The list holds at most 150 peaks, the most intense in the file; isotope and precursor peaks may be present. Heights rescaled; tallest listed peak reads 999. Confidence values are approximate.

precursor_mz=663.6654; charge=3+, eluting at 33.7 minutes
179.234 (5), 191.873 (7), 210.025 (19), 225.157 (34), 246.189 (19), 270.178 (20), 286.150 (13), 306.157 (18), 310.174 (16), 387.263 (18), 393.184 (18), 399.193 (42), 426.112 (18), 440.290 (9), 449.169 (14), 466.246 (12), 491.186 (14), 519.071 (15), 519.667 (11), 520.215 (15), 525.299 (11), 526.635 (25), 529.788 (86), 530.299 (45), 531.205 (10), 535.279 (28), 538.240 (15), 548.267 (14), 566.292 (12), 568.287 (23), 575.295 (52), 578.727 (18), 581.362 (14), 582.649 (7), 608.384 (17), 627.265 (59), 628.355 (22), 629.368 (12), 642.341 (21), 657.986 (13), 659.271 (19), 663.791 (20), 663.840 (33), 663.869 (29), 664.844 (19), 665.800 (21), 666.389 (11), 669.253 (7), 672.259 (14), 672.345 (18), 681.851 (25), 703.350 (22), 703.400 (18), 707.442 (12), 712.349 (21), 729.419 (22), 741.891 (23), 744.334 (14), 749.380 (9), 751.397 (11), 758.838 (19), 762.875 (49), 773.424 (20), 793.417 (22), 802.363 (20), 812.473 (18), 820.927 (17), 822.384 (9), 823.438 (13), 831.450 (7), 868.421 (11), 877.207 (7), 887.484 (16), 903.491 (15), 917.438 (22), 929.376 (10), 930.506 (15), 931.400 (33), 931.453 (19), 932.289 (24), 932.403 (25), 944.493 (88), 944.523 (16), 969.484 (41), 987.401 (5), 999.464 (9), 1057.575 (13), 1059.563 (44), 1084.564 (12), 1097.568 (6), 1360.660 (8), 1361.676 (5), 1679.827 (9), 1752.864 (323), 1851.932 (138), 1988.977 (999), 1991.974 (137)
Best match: HVDITSYDARPIIDSMR
Match confidence: tentative, 55%
Lower-ranked matches: none found
Neutral mass: 1987.974 Da
Assignments:
precursor 1988.98
y15 1752.86
y16 1851.93
y9 2+ 529.79
y13 2+ 762.88
b8 931.40
b8 isotope 932.40
y12-H2O 2+ 703.35
y16-H2O 2+ 917.44
y12 2+ 712.35
y3 393.18
y2 306.16
y4-NH3 491.19
precursor-NH3 3+ 657.99
b5 566.29
y15-NH3 2+ 868.42
y7 831.45

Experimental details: The sample analysed here came from Caulobacter vibrioides NA1000. Sample conditions: strain: NA1000; medium: PYE. Proteins were subjected to digestion with trypsin. Source instrument: timsTOF Pro.